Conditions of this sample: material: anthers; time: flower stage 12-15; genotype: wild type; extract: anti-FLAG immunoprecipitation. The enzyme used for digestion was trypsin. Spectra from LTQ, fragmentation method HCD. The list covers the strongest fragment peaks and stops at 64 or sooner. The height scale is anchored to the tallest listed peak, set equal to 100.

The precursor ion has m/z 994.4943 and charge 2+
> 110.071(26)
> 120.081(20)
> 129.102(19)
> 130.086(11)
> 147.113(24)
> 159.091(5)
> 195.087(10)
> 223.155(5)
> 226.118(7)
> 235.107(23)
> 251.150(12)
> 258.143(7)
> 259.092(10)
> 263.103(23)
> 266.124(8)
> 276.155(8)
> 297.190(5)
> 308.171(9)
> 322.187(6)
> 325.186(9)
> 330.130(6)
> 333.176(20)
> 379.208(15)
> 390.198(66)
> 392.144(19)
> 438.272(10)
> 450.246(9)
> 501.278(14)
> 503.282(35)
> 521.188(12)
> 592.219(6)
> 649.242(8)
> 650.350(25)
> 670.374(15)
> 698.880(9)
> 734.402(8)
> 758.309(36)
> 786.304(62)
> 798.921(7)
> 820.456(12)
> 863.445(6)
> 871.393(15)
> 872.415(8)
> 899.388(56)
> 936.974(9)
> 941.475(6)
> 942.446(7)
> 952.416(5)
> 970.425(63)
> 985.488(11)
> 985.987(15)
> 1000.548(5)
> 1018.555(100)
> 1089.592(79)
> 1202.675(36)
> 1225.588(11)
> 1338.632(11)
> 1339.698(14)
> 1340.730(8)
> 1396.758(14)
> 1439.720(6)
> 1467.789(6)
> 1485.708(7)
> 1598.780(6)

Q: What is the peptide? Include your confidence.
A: DFEEAGHLAPTGLFLGGEK
Certainty: almost certain, 99%

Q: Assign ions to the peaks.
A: 110.071 imm. H | 120.081 imm. F | 129.102 y1-H2O | 130.086 y1-NH3 | 147.113 y1 | 195.087 int GH | 223.155 int HL-CO | 235.107 a2 | 251.150 int HL | 258.143 y2-H2O | 259.092 int EE | 263.103 b2 | 266.124 int AGH | 276.155 y2 | 308.171 int GHL | 322.187 int HLA | 330.130 int EEA | 333.176 y3 | 379.208 int AGHL | 390.198 y4 | 392.144 b3 | 503.282 y5 | 521.188 b4 | 592.219 b5 | 649.242 b6 | 650.350 y6 | 670.374 y13^2+ | 698.880 y14^2+ | 734.402 y15^2+ | 758.309 a7 | 786.304 b7 | 798.921 y16^2+ | 820.456 y8 | 863.445 y17^2+ | 871.393 a8 | 899.388 b8 | 936.974 y18^2+ | 952.416 b9-H2O | 970.425 b9 | 985.488 precursor-H2O^2+ | 985.987 precursor-H2O^2+ M+1 | 1000.548 y10-H2O | 1018.555 y10 | 1089.592 y11 | 1202.675 y12 | 1338.632 b13 | 1396.758 y14 | 1467.789 y15 | 1485.708 b14 | 1598.780 b15

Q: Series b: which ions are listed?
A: b2, b3, b4, b5, b6, b7, b8, b9, b13, b14 and b15.

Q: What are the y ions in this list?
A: y1, y2, y3, y4, y5, y6, y8, y10, y11, y12, y13, y14, y15, y16, y17 and y18.